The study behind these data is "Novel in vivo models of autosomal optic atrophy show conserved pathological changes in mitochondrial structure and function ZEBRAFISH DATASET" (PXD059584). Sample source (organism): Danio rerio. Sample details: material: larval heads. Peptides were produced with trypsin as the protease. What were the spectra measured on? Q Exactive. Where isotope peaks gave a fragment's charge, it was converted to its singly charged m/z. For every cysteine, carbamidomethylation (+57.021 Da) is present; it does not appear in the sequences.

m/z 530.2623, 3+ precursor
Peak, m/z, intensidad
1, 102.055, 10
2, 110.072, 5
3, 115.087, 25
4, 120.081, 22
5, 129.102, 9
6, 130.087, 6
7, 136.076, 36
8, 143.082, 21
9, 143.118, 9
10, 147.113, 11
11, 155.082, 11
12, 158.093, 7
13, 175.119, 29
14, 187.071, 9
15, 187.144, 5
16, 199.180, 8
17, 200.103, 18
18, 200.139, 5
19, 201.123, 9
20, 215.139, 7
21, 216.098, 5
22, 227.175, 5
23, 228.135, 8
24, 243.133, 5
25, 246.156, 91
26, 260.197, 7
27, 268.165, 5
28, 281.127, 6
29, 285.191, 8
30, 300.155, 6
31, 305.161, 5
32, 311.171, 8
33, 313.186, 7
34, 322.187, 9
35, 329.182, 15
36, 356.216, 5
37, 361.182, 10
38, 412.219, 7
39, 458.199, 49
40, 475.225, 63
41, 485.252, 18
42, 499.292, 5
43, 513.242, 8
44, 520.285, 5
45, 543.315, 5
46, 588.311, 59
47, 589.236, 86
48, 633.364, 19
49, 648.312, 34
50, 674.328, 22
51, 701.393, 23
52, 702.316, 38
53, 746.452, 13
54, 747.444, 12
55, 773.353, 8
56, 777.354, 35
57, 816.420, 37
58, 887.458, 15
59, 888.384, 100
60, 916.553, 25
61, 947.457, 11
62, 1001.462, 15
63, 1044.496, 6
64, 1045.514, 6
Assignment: ARDDMIADLLNDAR - 99%
PTMs: none | Theoretical neutral mass: 1587.7675 Da | Precursor mass error: -1.5 ppm | Share of listed intensity explained: 53% | Protein match: V-type proton ATPase subunit E 1 (atp6v1e1b, Q8JHH4) | Taxon: Danio rerio | Measured neutral mass: 1587.765 Da
Matched peaks:
b8: 888.384
y2: 246.156
b5: 589.236
y4: 475.225
y5: 588.311
b4: 458.199
y7: 816.420
y1: 175.119
y6: 701.393
b9: 1001.462
y8: 887.458
y3: 361.182
internal AD: 187.071
internal LL-CO: 199.180
b7: 773.353
internal LN: 228.135
y1-NH3: 158.093
internal IAD: 300.155
internal LL: 227.175
internal LN-CO: 200.139